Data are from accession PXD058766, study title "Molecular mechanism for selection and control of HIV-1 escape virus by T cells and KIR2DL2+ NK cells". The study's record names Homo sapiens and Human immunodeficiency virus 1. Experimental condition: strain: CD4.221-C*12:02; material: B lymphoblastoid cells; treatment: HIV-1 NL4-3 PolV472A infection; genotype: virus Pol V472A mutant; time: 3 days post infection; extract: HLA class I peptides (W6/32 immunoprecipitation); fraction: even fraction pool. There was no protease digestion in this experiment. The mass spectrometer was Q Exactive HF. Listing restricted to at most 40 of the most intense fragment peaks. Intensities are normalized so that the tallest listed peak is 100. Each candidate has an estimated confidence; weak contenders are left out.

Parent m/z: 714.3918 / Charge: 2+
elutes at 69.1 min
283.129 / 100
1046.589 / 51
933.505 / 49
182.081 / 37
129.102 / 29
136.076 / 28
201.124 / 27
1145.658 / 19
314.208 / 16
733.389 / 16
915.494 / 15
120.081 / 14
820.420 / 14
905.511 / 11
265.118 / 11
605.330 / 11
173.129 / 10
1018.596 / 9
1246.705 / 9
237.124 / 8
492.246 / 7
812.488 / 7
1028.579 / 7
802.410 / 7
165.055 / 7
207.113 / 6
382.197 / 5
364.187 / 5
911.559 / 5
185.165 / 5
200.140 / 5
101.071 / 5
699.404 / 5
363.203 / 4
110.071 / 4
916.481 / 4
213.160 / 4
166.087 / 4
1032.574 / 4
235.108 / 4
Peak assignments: y1 +Y 182.081; y2 +T 283.129; y3 +V 382.197; b2 +YA 235.108; b3 +K 363.203; b4 +E 492.246; b5 +L 605.330; b6 +Q 733.389; b7 +S 820.420; b8 +L 933.505; b9 +L 1046.589; b10 +V 1145.658; b11 +T 1246.705; y2-H2O 265.118; y3-H2O 364.187; b7-H2O 802.410; b8-H2O 915.494; b8-NH3 916.481; b9-H2O 1028.579; a2 207.113; a8 905.511; a9 1018.596; int SL-CO 173.129; int LV-CO 185.165; int AK 200.140; int SL 201.124; int LV 213.160; int SLL 314.208; immonium Q 101.071; immonium Y 136.076
Sequences that fit: {"YAKELQSLLVTY": 0.99}
Mods: none
Molecular formula: C67H106N14O20
Calculated mass: 1426.7708 Da
Error: -1.2 ppm
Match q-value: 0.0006
Organism: Homo sapiens